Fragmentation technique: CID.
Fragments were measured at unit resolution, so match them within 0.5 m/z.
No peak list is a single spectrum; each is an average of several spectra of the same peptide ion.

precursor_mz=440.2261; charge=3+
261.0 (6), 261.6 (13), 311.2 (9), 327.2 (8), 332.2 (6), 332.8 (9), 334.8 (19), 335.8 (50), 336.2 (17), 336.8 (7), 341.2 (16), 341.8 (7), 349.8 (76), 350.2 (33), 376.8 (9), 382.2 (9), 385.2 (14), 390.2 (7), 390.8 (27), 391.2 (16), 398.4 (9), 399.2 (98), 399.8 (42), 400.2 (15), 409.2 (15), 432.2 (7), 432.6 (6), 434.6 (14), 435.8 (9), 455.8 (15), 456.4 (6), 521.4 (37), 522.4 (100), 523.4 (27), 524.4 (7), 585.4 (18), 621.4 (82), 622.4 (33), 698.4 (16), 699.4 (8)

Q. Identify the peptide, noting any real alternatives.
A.
- Q(-17.03)NTEEIVLSFR - 0.99

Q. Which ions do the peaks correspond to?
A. 522.4 [y4]; 399.2 [b7(2+)]; 621.4 [y5]; 349.8 [b6(2+)]; 622.4 [y5 M+1]; 523.4 [y4 M+1]; 585.4 [b5]; 698.4 [b6]; 455.8 [b8(2+)]; 409.2 [y3]; 434.6 [parent-H2O(3+)]; 311.2 [y5(2+)]; 699.4 [b6 M+1]; 327.2 [b3]; 432.2 [y7(2+)]; 390.2 [b7-H2O(2+)]